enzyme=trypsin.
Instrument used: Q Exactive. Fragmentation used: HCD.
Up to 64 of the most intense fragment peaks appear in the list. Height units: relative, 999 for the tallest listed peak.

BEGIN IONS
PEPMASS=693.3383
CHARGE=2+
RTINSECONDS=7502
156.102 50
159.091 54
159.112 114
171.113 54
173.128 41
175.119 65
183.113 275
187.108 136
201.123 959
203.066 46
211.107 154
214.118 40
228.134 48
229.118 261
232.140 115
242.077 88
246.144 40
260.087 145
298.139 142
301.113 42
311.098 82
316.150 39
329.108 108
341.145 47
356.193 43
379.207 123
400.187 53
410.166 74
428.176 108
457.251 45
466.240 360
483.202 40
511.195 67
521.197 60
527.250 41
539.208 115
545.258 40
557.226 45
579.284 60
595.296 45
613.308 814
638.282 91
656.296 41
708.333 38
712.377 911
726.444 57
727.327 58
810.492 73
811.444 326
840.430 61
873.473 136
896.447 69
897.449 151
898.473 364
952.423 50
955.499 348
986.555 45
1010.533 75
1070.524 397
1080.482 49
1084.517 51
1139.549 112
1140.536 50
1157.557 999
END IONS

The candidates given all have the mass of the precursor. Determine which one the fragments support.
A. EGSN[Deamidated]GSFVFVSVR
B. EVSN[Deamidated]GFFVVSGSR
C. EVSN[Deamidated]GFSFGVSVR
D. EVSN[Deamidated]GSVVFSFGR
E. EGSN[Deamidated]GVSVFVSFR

D, peptide EVSN[Deamidated]GSVVFSFGR.

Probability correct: 99%
Explained peaks:
| m/z | ion |
|---|---|
| 175.119 | y1 |
| 232.140 | y2 |
| 379.207 | y3 |
| 466.240 | y4 |
| 613.308 | y5 |
| 712.377 | y6 |
| 811.444 | y7 |
| 898.473 | y8 |
| 955.499 | y9 |
| 1070.524 | y10 |
| 1157.557 | y11 |
| 579.284 | y11^2 |
| 229.118 | b2 |
| 316.150 | b3 |
| 595.296 | y5-H2O |
| 527.250 | y10-NH3^2 |
| 1139.549 | y11-H2O |
| 1140.536 | y11-NH3 |
| 211.107 | b2-H2O |
| 298.139 | b3-H2O |
| 201.123 | a2 |
| 159.112 | VS-CO internal |
| 187.108 | VS internal |
| 203.066 | SN[Deamidated] internal |
| 242.077 | SN[Deamidated]G-H2O internal |
| 260.087 | SN[Deamidated]G internal |